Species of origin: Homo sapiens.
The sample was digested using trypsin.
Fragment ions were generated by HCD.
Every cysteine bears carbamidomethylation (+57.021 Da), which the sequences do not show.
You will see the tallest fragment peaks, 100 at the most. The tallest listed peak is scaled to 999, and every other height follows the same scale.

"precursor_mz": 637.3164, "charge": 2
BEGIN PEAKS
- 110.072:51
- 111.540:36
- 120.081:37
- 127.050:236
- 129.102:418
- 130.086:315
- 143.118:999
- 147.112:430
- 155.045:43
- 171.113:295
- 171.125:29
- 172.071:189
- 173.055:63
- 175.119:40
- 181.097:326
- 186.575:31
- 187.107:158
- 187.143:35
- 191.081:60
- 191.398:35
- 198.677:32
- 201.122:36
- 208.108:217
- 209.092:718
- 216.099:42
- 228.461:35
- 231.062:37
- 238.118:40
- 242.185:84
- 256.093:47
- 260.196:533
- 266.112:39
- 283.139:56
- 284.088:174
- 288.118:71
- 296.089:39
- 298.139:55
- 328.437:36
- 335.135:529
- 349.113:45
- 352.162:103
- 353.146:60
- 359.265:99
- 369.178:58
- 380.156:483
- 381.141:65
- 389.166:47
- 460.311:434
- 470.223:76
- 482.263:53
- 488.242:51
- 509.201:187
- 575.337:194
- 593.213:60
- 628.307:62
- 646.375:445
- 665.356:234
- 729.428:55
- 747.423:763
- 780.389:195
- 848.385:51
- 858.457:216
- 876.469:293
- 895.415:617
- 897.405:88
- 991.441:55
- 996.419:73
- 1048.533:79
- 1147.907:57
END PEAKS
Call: QPGN[Deamidated]ETADTVLK
Match confidence: likely
Other possibilities: Q[Deamidated]PGNETADTVLK [unlikely]
The doubt is over which residue is modified.
Species: Homo sapiens
Peaks accounted for for the first candidate: 147.112 y1+; 260.196 y2+; 359.265 y3+; 460.311 y4+; 575.337 y5+; 646.375 y6+; 747.423 y7+; 876.469 y8+; 283.139 b3+; 129.102 y1-H2O+; 130.086 y1-NH3+; 242.185 y2-H2O+; 858.457 y8-H2O+; 208.108 b2-H2O+; 209.092 b2-NH3+; 266.112 b3-NH3+; 380.156 b4-H2O+; 381.141 b4-NH3+; 509.201 b5-H2O+; 996.419 b10-H2O+; 628.307 parent-H2O++; 173.055 int. GN[Deamidated]; 201.122 int. TV; 288.118 int. TAD; 389.166 int. TADT